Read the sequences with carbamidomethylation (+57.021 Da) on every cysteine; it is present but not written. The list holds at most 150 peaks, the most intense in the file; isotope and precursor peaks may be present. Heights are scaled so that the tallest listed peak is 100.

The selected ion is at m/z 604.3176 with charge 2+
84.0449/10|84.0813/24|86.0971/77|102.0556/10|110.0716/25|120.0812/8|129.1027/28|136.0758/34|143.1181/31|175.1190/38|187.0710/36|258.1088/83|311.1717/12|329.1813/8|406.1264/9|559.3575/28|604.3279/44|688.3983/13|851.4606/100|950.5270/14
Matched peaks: 851.4606 = y7; 258.1088 = b3; 86.0971 = imm. L/I; 175.1190 = y1; 187.0710 = b2; 136.0758 = imm. Y; 559.3575 = y5; 950.5270 = y8; 688.3983 = y6; 84.0449 = imm. E-H2O; 102.0556 = imm. E
Suggested sequence: ADAVYEALLSR 0.98
Mods: none; Calculated monoisotopic mass: 1206.6245 Da; Precursor error: -3.1 ppm; Share of listed intensity explained: 70%; Bonds covered: 6 of 10; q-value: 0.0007; Protein match: tetrahydrofolate synthase (F6W70_09865, A0AAD3X5H5); Precursor neutral mass: 1206.621 Da; Order taken from the database: A1-D2, A7-S10

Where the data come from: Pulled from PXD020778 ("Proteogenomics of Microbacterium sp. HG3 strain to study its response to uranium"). Sample origin: Microbacterium sp. Sample conditions: strain: HG3. Proteins were subjected to digestion with trypsin. Instrument of acquisition: Q Exactive HF.